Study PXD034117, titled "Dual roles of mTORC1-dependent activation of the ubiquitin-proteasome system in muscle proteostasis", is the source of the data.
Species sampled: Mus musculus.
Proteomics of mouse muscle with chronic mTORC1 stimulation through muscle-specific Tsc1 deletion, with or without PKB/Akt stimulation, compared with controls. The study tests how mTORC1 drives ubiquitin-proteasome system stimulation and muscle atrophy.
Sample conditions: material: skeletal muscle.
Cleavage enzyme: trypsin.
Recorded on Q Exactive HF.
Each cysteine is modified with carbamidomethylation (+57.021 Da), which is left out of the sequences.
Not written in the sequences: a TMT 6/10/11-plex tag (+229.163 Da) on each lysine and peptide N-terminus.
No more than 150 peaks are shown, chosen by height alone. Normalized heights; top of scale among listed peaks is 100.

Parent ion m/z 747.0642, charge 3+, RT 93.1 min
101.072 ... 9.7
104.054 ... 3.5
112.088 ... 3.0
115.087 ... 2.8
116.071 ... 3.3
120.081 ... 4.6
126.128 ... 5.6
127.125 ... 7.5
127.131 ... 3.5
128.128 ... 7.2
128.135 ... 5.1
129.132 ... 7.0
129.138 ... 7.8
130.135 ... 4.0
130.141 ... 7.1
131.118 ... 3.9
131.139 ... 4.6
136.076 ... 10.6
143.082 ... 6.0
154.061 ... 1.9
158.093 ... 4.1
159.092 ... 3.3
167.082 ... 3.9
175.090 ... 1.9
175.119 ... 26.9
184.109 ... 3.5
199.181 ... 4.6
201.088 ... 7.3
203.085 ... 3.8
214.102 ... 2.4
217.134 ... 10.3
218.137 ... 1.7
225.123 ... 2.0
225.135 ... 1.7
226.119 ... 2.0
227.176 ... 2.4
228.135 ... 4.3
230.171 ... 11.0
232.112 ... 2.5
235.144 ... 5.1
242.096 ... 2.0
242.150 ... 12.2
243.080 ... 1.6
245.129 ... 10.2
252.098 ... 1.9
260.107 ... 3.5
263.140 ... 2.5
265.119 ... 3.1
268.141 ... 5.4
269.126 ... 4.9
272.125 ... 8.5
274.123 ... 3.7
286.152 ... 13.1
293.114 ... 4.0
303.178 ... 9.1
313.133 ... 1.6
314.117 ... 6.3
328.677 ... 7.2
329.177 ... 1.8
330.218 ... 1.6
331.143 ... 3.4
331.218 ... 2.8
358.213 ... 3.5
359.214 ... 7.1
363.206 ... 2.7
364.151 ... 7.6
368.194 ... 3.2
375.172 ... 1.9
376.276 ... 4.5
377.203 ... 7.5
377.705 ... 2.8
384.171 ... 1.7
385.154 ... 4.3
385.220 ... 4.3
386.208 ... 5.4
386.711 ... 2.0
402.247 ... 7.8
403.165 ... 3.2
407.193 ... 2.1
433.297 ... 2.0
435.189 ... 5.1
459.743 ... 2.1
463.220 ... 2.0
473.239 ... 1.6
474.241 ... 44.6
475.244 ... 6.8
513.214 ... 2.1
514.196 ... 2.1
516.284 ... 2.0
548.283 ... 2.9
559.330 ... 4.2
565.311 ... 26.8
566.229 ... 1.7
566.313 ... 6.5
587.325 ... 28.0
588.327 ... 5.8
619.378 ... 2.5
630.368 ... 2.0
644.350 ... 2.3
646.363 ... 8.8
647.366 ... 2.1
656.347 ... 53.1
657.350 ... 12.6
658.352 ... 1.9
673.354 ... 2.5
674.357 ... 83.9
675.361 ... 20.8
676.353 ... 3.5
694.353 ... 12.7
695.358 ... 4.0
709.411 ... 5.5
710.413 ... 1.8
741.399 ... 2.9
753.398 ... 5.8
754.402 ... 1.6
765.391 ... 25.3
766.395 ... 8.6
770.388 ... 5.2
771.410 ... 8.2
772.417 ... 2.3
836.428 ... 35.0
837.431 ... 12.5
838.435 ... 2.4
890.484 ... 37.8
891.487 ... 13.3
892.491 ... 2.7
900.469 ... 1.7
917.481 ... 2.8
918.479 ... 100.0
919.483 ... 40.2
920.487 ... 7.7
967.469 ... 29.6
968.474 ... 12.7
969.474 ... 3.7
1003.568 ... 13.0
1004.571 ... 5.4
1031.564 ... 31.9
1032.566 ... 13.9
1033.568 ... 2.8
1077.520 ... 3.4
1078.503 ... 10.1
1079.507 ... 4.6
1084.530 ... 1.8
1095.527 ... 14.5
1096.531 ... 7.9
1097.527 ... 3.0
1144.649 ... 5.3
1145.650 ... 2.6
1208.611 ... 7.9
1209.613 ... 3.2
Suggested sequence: EDLSPFIIQMAAEYVQR (prob. 99%)
Modifications: only the fixed ones
Elemental formula: C98[13C]4H160N23[15N]O30S
Matched intensity: 88%
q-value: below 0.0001
Protein match: Nidogen-1 (Nid1, P10493)
Protein positions: 124-140
Neutral mass: 2238.171 Da
Order not shown by the fragments: none
Assignments: 175.119 y1 +R, 303.178 y2 +Q, 402.247 y3 +V, 565.311 y4 +Y, 694.353 y5 +E, 765.391 y6 +A, 836.428 y7 +A, 967.469 y8 +M, 1095.527 y9 +Q, 1208.611 y10 +I, 359.214 b1 +E, 474.241 b2 +D, 587.325 b3 +L, 674.357 b4 +S, 771.410 b5 +P, 918.479 b6 +F, 1031.564 b7 +I, 1144.649 b8 +I, 158.093 y1-NH3, 286.152 y2-NH3, 385.220 y3-NH3, 548.283 y4-NH3, 1077.520 y9-H2O, 1078.503 y9-NH3, 656.347 b4-H2O, 753.398 b5-H2O, 900.469 b6-H2O, 331.218 a1, 559.330 a3, 646.363 a4, 890.484 a6, 1003.568 a7, 115.087 int AA-CO, 143.082 int AA, 175.090 int MA-CO, 199.181 int II-CO, 201.088 int AE, 203.085 int MA, 217.134 int PF-CO, 227.176 int II, 228.135 int VQ, 232.112 int QM-CO, 235.144 int YV-CO, 242.150 int IQ, 245.129 int PF, 260.107 int QM, 263.140 int YV, 265.119 int EY-CO, 272.125 int AAE, 274.123 int MAA, 293.114 int EY, 331.143 int QMA, 358.213 int PFI, 364.151 int AEY, 403.165 int MAAE, 435.189 int AAEY, 463.220 int AEYV, 101.072 imm. Q, 104.054 imm. M, 112.088 imm. R-NH3, 120.081 imm. F, 136.076 imm. Y, 230.171 tag ion, 126.128 reporter ion, 127.125 reporter ion, 127.131 reporter ion, 128.128 reporter ion, 128.135 reporter ion, 129.132 reporter ion, 129.138 reporter ion, 130.135 reporter ion, 130.141 reporter ion, 131.139 reporter ion, 218.137 int PF-CO isotope, 475.244 b2 isotope, 566.313 y4 isotope, 588.327 b3 isotope, 647.366 a4 isotope, 657.350 b4-H2O isotope, 658.352 b4-H2O 2nd isotope, 675.361 b4 isotope, 695.358 y5 isotope, 754.402 b5-H2O isotope, 766.395 y6 isotope, 772.417 b5 isotope, 837.431 y7 isotope, 838.435 y7 2nd isotope, 891.487 a6 isotope, 892.491 a6 2nd isotope, 919.483 b6 isotope, 920.487 b6 2nd isotope, 968.474 y8 isotope, 969.474 y8 2nd isotope, 1004.571 a7 isotope, 1032.566 b7 isotope, 1033.568 b7 2nd isotope, 1079.507 y9-NH3 isotope, 1096.531 y9 isotope, 1097.527 y9 2nd isotope, 1145.650 b8 isotope, 1209.613 y10 isotope